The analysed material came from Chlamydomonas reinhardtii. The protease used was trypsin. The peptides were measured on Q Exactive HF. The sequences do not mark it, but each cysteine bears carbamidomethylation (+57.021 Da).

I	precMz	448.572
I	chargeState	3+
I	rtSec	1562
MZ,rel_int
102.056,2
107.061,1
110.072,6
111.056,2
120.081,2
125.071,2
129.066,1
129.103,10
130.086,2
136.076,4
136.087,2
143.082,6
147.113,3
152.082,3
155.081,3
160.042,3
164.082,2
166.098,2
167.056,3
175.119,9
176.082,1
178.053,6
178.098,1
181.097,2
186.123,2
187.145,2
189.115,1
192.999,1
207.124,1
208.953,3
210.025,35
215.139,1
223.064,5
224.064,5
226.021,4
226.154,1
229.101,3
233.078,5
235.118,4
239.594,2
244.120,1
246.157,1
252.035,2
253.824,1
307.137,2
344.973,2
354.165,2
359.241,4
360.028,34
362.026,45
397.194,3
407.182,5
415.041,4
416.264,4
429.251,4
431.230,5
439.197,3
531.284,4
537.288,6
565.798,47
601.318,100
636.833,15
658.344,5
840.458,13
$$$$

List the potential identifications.
AAAGSEAVRDQIR
How sure: very high

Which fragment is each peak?
y1 175.119 | y3 416.264 | y4 531.284 | y7^2 429.251 | y9^2 537.288 | y10^2 565.798 | y11^2 601.318 | y12^2 636.833 | b2 143.082 | y7-17 840.458 | b2-18 125.071 | a3 186.123 | int(AG) 129.066 | immonium E 102.056

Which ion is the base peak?
The peak at m/z 601.318 is assigned to y11^2, which represents the last 11 residues (AGSEAVRDQIR), charge 2+.